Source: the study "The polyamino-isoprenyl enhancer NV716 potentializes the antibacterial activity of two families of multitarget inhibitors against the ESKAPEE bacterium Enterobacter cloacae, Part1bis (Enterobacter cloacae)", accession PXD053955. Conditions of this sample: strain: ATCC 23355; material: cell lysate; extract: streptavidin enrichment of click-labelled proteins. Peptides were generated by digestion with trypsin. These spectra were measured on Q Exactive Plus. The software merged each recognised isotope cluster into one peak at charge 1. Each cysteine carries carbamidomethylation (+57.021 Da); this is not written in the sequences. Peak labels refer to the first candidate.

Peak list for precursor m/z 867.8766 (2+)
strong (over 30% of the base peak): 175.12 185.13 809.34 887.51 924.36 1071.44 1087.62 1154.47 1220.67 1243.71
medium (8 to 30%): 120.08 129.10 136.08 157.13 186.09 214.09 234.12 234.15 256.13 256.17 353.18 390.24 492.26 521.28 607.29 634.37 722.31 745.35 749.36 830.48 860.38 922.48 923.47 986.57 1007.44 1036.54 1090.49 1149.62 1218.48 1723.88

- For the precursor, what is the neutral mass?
  1733.739 Da, where the mass equals 2 times (m/z − 1.00728).

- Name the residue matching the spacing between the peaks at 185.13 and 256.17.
  The interval measures 71.04 and matches alanine (A), residue mass 71.04.

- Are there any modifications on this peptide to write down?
  Yes, oxidation on M6 and oxidation on M13.

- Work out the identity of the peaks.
  imm F	120.08
a2	157.13
y1	175.12
b2	185.13
b3	256.17
b4-NH3	353.18
y4	492.26
y5	607.29
y6	722.31
y7-CH4SO	745.35
y7	809.34
y8-CH4SO	860.38
y8	924.36
y9	1071.44
y10-CH4SO	1154.47
y10	1218.48

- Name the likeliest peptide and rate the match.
  ALANFM[+15.9949]FDSDDAM[+15.9949]VR
Match confidence: secure

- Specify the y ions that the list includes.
  y1, y4, y5, y6, y7, y8, y9 and y10.

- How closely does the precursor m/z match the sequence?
  A theoretical m/z of 867.8767 puts the error at -0.2 ppm.

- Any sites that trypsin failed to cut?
  None were missed.